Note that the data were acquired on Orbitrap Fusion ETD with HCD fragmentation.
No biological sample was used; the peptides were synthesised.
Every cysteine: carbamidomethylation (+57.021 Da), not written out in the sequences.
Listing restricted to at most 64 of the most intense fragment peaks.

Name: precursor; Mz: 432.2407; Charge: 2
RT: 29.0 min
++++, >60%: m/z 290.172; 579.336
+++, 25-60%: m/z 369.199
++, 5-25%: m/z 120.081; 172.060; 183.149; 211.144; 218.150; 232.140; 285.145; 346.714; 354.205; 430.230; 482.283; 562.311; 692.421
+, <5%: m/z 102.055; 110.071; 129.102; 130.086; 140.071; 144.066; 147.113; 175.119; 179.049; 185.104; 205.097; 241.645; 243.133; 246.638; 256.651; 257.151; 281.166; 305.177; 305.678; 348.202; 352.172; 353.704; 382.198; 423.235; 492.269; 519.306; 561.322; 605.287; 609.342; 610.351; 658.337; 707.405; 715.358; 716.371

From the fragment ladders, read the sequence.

The uncharged mass of the precursor at m/z 432.2407 (2+) is 862.467 Da.

y ions in order from the C-terminus, measured from water plus a proton (19.018):
y1 175.119: +156.101 = R
y2 232.140: +57.021 = G
y3 369.199: +137.059 = H
y4 482.283: +113.084 = L/I
y5 579.336: +97.053 = P
y6 692.421: +113.085 = L/I
Spacing between the final y ion and MH+: 171.05 = a mass that would fit G + N

b series, reading in from the N-terminus, initial value a proton (1.007):
b ion 172.060: +171.053 = a mass that would fit G + N
b ion 285.145: +113.085 = L/I
b ion 382.198: +97.053 = P

Result: <171.053>LPLHGR, incomplete where a mass is shown. L stands for leucine or isoleucine, which have the same mass.

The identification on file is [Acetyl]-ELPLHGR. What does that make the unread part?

171.053 Da is [Acetyl]-E, whose residues add up to 171.053.
Its calculated mass is 862.466 Da, and the precursor gives 862.467.

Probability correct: 90%
Matched peaks: 175.119 is y1+, 232.140 is y2+, 369.199 is y3+, 482.283 is y4+, 241.645 is y4++, 579.336 is y5+, 290.172 is y5++, 692.421 is y6+, 346.714 is y6++, 172.060 is b1+, 285.145 is b2+, 382.198 is b3+, 352.172 is y3-NH3+, 562.311 is y5-NH3+, 144.066 is a1+, 257.151 is a2+, 354.205 is a3+, 423.235 is parent-H2O++, 183.149 is internal LP-CO, 211.144 is internal LP, 348.202 is internal PLH, 102.055 is Imm-E, 110.071 is Imm-H